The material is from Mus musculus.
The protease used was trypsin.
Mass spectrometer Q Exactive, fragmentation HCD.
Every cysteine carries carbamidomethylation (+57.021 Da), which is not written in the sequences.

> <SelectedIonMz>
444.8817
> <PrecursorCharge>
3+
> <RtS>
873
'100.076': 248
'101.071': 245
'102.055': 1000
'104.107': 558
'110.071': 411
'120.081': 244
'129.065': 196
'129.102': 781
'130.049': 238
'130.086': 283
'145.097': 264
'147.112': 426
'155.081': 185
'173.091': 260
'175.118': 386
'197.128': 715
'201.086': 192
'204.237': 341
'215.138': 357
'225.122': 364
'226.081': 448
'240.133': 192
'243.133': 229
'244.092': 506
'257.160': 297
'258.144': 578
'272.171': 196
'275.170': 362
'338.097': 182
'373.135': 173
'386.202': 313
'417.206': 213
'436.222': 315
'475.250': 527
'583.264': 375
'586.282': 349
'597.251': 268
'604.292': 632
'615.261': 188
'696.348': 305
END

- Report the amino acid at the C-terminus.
  Arginine, R.

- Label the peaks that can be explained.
  175.12 [y1 +R] | 583.26 [y4 +FTC] | 696.35 [y5 +L] | 417.21 [y6++ +H] | 173.09 [b2 +AT] | 155.08 [b2-H2O] | 145.10 [a2] | 102.06 [imm(E)] | 110.07 [imm(H)] | 120.08 [imm(F)]

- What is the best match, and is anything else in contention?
  ATPTEHLFTCR
Chance of being right: 95%

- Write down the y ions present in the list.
  y1, y4, y5 and y6.

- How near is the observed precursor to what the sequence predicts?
  The calculated value is m/z 444.8837, and the resulting error is -4.5 ppm.

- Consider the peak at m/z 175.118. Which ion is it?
  m/z 175.118 is assigned as y1, that is, the last residue (R), charge 1+.

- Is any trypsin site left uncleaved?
  None.